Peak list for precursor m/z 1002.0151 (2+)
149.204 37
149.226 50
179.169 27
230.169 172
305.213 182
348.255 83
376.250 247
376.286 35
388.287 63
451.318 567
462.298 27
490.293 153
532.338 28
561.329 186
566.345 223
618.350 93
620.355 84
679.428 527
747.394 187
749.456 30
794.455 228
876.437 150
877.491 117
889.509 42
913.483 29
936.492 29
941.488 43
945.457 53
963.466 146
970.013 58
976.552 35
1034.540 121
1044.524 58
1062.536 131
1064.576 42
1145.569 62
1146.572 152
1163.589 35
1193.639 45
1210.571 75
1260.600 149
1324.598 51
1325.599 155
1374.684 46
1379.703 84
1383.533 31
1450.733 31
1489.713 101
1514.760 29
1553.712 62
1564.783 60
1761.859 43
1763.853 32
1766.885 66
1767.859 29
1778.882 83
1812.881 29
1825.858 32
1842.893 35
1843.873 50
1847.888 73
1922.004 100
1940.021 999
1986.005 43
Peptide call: (tmtpro)-ANAGEESVM(ox)N(deam)LDK(tmtpro) [secure]
Mods: a TMTpro tag on the N-terminus, oxidation on M9, deamidation on N10 and a TMTpro tag on K13; Theoretical neutral mass: 2002.0174 Da; Precursor error: -0.9 ppm; Explained intensity: 54%; Source protein: Succinate dehydrogenase [ubiquinone] flavoprotein subunit, mitochondrial (Sdha, Q8K2B3); Measured neutral mass: 2002.016 Da
Ions assigned: 451.318 y1+; 566.345 y2+; 679.428 y3+; 794.455 y4+; 941.488 y5+; 376.250 b1+; 490.293 b2+; 561.329 b3+; 618.350 b4+; 747.394 b5+; 876.437 b6+; 963.466 b7+; 1062.536 b8+; 1324.598 b10+; 877.491 y5-CH4SO+; 945.457 b7-H2O+; 1044.524 b8-H2O+; 1145.569 b9-CH4SO+; 1260.600 b10-CH4SO+; 348.255 a1+; 462.298 a2+; 1034.540 a8+; 970.013 parent-CH4SO++; 305.213 cleaved tag

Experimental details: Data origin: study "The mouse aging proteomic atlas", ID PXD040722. Sample organism: Mus musculus. Recorded for this sample: strain: C57BL/6J; genotype: wild type; mixed in run: ages 6, 15, 24 and 30 months. The peptides result from digestion with trypsin. The data come from Orbitrap Fusion Lumos.